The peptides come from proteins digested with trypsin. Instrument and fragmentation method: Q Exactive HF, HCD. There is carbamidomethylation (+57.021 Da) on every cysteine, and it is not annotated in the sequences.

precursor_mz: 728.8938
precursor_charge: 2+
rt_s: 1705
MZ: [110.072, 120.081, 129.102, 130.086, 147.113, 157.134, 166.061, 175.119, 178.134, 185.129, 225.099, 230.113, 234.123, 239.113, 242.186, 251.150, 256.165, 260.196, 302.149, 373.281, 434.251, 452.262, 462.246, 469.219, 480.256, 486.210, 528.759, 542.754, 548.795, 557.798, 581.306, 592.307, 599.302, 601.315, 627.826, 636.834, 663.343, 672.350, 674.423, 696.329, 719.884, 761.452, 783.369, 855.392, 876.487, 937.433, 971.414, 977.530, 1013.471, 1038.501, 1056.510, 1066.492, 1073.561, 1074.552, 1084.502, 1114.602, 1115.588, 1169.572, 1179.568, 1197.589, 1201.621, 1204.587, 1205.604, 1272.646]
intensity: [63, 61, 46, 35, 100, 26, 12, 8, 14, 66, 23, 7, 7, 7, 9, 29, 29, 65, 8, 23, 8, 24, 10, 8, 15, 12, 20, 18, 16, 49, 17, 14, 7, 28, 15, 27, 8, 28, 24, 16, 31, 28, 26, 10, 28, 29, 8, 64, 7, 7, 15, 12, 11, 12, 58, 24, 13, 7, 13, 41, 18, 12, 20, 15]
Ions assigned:
147.113 → y1 +K
260.196 → y2 +I
373.281 → y3 +L
674.423 → y6 +PGF
761.452 → y7 +S
876.487 → y8 +D
977.530 → y9 +T
1114.602 → y10 +H
557.798 → y10 2+
1201.621 → y11 +S
601.315 → y11 2+
1272.646 → y12 +A
636.834 → y12 2+
672.350 → y13 2+ +A
185.129 → b2 +IA
256.165 → b3 +A
480.256 → b5 +SH
581.306 → b6 +T
696.329 → b7 +D
783.369 → b8 +S
937.433 → b10 +PG
469.219 → b10 2+
1084.502 → b11 +F
542.754 → b11 2+
1197.589 → b12 +L
599.302 → b12 2+
129.102 → y1-H2O
130.086 → y1-NH3
242.186 → y2-H2O
548.795 → y10-H2O 2+
592.307 → y11-H2O 2+
627.826 → y12-H2O 2+
663.343 → y13-H2O 2+
462.246 → b5-H2O
1066.492 → b11-H2O
1179.568 → b12-H2O
157.134 → a2
452.262 → a5
1056.510 → a11
719.884 → precursor-H2O 2+
225.099 → SH internal
230.113 → AAS internal
239.113 → HT internal
302.149 → PGF internal
110.072 → imm(H)
120.081 → imm(F)
Interpretation: IAASHTDSPGFLIK, 99%
Mods: none
Monoisotopic mass: 1455.7722 Da
Error: +0.6 ppm
Bond coverage: 12 of 13
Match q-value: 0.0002
Order taken from the database: P9-G10